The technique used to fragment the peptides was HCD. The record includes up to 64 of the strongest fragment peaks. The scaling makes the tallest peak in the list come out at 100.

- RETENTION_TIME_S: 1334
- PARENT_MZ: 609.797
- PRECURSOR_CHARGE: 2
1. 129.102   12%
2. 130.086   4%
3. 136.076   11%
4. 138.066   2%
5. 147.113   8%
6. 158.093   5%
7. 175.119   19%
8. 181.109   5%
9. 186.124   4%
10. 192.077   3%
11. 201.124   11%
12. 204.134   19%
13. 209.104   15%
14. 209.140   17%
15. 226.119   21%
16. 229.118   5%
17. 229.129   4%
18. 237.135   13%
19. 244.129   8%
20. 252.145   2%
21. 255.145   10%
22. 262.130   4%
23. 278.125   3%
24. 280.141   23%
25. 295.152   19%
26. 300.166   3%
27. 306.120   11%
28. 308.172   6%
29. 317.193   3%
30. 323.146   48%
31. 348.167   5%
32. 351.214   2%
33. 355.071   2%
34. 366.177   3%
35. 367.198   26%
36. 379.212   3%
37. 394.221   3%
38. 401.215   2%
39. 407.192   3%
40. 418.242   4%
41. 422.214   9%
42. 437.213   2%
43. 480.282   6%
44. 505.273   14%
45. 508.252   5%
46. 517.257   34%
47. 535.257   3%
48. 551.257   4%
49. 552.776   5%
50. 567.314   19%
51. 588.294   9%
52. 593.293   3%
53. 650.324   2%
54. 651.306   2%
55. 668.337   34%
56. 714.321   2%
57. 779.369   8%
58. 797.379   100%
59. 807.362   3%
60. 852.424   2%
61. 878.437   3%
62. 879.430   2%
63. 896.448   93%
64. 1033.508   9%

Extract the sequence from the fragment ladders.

The neutral mass is 1217.579 Da for the 2+ precursor at m/z 609.797.

y fragments, read from the C-terminus, starting with one water and one proton (19.018):
y1 175.119: +156.101 = R
y3 317.193: +142.074 = a gap consistent with A + A
y4 418.242: +101.049 = T
y5 505.273: +87.031 = S
y6 668.337: +163.064 = Y
y7 797.379: +129.042 = E
y8 896.448: +99.069 = V
y9 1033.508: +137.060 = H
From: last y ion; to: whole peptide (MH+); difference: 185.08 = a gap that could be A + N, or G + Q

Reading from the N-terminal end, the b series starts at a proton (1.007):
b(n) 323.146: +322.139 = a gap (residues unknown)
b(n) 422.214: +99.068 = V
b(n) 551.257: +129.043 = E
b(n) 714.321: +163.064 = Y

The steps fix [185.08]HVEYST[142.074]R, where a mass stands for residues that they leave open.

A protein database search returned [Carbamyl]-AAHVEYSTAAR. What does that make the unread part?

185.08 Da is [Carbamyl]-AA, whose residues add up to 185.080.
142.074 Da is AA, whose residues add up to 142.074.
Peptide mass: 1217.579 Da (calculated).

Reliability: 99%
Matched peaks:
136.076	Y immonium
158.093	a2
175.119	y1
181.109	internal AH-CO
201.124	internal VE-CO
209.104	internal AH
209.140	internal HV-CO
226.119	internal TAA-H2O
229.118	internal VE
229.129	y2-NH3
237.135	internal HV
244.129	internal TAA
295.152	a3
300.166	y3-NH3
308.172	internal AHV
317.193	y3
323.146	b3
348.167	internal HVE-H2O
366.177	internal HVE
394.221	a4
401.215	y4-NH3
418.242	y4
422.214	b4
437.213	internal AHVE
505.273	y5
508.252	y9-H2O 2+
517.257	y9 2+
551.257	b5
552.776	y10 2+
650.324	y6-H2O
651.306	y6-NH3
668.337	y6
714.321	b6
779.369	y7-H2O
797.379	y7
878.437	y8-H2O
896.448	y8
1033.508	y9